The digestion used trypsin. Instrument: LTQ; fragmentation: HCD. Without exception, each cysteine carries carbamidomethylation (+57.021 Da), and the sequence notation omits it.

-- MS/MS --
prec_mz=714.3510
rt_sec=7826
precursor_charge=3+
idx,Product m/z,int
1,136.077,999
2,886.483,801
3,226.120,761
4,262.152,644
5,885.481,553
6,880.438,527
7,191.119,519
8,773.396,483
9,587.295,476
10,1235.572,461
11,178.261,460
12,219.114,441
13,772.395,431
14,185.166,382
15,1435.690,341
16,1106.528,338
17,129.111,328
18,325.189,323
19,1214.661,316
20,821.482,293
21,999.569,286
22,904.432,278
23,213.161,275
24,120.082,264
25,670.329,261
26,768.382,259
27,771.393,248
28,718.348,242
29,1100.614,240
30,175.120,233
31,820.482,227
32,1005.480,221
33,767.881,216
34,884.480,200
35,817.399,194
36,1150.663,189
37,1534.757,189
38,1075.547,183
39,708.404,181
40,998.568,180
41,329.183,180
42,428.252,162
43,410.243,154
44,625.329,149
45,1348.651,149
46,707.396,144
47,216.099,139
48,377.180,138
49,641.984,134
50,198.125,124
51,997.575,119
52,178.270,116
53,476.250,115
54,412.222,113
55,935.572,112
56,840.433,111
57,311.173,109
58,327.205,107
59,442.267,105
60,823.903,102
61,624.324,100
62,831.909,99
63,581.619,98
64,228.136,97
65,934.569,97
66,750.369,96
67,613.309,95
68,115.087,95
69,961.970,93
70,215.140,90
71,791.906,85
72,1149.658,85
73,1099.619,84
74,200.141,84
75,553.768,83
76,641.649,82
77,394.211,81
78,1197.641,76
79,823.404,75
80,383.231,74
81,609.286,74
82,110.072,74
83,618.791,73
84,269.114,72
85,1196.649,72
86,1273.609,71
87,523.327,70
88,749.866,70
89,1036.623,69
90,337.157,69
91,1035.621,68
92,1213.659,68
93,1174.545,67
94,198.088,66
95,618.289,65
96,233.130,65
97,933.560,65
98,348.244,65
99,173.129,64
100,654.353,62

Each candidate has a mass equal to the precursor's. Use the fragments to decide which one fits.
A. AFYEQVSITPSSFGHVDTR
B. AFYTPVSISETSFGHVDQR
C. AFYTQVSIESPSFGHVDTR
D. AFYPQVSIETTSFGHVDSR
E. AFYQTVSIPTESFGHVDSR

Candidate D, AFYPQVSIETTSFGHVDSR. Matched b and y ions: 5 for A, 4 for B, 4 for C, 22 for D and 11 for E.

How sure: 99%
Ion assignments: 110.072 = imm H, 120.082 = imm F, 136.077 = imm Y, 175.120 = y1, 191.119 = a2, 219.114 = b2, 262.152 = y2, 325.189 = internal PQV, 377.180 = y3, 412.222 = internal PQVS, 428.252 = internal QVSI, 476.250 = y4, 553.768 = y10²⁺, 587.295 = y16³⁺, 609.286 = y11-H2O²⁺, 613.309 = y5, 618.289 = y11²⁺, 618.791 = y11²⁺ M+1, 641.649 = y17³⁺, 641.984 = y17³⁺ M+1, 654.353 = internal PQVSIE, 670.329 = y6, 718.348 = y13²⁺, 767.881 = y14²⁺, 768.382 = y14²⁺ M+1, 817.399 = y7, 823.404 = y15-NH3²⁺, 823.903 = y15-NH3²⁺ M+1, 831.909 = y15²⁺, 880.438 = y16²⁺, 904.432 = y8, 961.970 = y17²⁺, 1005.480 = y9, 1106.528 = y10, 1235.572 = y11, 1348.651 = y12, 1435.690 = y13, 1534.757 = y14